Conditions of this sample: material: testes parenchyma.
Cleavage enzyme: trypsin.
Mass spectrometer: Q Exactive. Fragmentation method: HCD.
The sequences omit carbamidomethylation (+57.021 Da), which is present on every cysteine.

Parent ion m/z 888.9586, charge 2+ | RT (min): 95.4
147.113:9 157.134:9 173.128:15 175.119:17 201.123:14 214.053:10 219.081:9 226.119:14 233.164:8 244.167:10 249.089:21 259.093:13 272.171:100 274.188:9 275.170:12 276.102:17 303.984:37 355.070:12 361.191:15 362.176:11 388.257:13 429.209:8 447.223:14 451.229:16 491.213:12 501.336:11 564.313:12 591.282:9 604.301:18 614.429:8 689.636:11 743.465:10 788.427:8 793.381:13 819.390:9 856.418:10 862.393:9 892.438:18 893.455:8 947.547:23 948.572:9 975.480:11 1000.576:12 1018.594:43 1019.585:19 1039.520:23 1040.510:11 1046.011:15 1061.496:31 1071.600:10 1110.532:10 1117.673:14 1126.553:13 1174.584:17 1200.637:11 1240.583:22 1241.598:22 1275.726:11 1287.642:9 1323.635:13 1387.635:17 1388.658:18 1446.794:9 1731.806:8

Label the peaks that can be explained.
y1 147.113
y2 275.170
y3 388.257
y4 501.336
y5 614.429
y6 743.465
y8 947.547
y9 1018.594
y10 1117.673
y12 1275.726
y14 1446.794
y9-H2O 1000.576

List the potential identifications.
DSQGNGTVAGFELLLQK
Probability correct: 99%
Other contenders: n/a
Looks chimeric with: TM[Oxidation]LELINQLDGFDPR [z=2] - y1 175.119, b2 249.089, y2 272.171, b3 362.176, b4 491.213, b5 604.301, y9 1061.496, y10 1174.584